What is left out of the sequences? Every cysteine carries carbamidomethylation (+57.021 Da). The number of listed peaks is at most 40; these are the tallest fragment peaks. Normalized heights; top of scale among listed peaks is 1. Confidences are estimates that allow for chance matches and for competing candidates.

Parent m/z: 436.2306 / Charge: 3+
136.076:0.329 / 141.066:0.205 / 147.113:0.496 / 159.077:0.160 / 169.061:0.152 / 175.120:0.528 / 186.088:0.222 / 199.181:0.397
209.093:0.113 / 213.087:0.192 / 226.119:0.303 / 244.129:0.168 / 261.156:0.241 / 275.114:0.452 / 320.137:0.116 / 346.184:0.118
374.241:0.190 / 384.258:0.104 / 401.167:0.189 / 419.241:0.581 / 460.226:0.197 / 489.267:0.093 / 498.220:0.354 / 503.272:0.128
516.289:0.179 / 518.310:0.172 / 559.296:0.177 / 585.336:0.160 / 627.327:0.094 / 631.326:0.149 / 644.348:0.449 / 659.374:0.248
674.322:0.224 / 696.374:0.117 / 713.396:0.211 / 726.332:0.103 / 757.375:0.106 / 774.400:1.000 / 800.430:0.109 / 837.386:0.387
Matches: {"LLDKYDVNGNR": 0.99}
Mods: none | Mass error: +1.7 ppm | Cleavages seen: 6 of 10 | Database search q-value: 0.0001 | From protein: EF-hand domain-containing protein (CHLRE_02g108900v5, A8I3M2) | Position in protein: 87-97 | Organism: Chlamydomonas reinhardtii | Measured neutral mass: 1305.670 Da
Fragment ions: 175.120 = y1; 199.181 = a2; 837.386 = y7; 136.076 = Y immonium; 674.322 = y6; 460.226 = y4; 559.296 = y5; 346.184 = y3

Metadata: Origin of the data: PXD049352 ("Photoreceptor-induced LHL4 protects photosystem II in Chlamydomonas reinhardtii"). The material is from Chlamydomonas reinhardtii. The protein sample was treated with trypsin for digestion. Measurements were performed with Orbitrap Exploris 480 as the instrument.